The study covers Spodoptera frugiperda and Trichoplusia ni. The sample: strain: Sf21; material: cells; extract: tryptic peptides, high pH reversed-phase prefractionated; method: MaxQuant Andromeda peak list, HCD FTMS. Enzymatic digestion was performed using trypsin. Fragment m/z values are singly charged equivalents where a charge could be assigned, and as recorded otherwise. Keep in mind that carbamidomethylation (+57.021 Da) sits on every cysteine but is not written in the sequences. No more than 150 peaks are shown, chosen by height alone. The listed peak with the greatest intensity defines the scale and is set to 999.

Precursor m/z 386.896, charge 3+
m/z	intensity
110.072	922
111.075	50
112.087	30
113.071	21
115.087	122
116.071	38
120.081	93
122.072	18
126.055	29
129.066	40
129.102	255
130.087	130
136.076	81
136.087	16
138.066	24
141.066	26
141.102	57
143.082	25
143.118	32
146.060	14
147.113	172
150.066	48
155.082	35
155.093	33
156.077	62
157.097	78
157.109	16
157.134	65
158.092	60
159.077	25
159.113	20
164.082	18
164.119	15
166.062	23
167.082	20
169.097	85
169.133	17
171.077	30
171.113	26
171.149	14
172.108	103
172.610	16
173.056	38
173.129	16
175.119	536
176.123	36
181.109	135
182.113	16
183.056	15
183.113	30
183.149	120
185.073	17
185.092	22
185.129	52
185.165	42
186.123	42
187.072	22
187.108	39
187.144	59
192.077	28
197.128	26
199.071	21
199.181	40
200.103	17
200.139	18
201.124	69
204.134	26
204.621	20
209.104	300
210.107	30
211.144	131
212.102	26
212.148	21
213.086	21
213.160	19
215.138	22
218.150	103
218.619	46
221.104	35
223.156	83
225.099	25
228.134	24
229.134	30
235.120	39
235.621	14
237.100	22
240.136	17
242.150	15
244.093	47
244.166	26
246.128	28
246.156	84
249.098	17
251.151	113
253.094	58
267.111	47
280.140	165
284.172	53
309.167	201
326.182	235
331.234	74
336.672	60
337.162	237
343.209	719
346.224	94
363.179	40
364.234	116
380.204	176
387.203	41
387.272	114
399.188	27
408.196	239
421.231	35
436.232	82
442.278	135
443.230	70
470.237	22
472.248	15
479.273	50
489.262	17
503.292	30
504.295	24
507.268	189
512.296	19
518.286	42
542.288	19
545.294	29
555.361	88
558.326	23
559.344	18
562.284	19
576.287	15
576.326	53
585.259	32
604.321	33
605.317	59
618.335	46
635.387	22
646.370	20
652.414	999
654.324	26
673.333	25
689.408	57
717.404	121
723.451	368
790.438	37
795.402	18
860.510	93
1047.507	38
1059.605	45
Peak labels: 175.119 (y(1) +R), 246.156 (y(2) +A), 343.209 (y(3) +P), 172.108 (y(3)(2+)), 442.278 (y(4) +V), 555.361 (y(5) +L), 652.414 (y(6) +P), 723.451 (y(7) +A), 860.510 (y(8) +H), 1059.605 (y(11) +GAA), 157.097 (b(2) +VG), 228.134 (b(3) +A), 436.232 (b(5) +AH), 218.619 (b(5)(2+)), 507.268 (b(6) +A), 604.321 (b(7) +P), 717.404 (b(8) +L), 157.109 (y(1)-18), 158.092 (y(1)-17), 326.182 (y(3)-17), 635.387 (y(6)-17), 129.102 (a(2)), 200.139 (a(3)), 479.273 (a(6)), 576.326 (a(7)), 689.408 (a(8)), 115.087 (int(AA-28)), 129.066 (int(GA)), 141.102 (int(AP-28)), 143.082 (int(AA)), 169.097 (int(AP)), 169.133 (int(VP-28)), 181.109 (int(AH-28)), 183.149 (int(PL-28)), 185.165 (int(LV-28)), 197.128 (int(VP)), 200.103 (int(GAA)), 209.104 (int(AH)), 211.144 (int(PL)), 213.160 (int(LV)), 280.140 (int(AAH)), 337.162 (int(GAAH)), 110.072 (imm H), 112.087 (imm R-17), 111.075 (imm H isotope), 172.610 (y(3)(2+) isotope), 176.123 (y(1) isotope), 182.113 (int(AH-28) isotope), 210.107 (int(AH) isotope), 212.148 (int(PL) isotope)
Peptide call: VGAAHAPLVPAR
Posterior probability: 0.99
Cleavages seen: 11 of 11; Species: Spodoptera frugiperda; Residues whose order the peaks leave open: none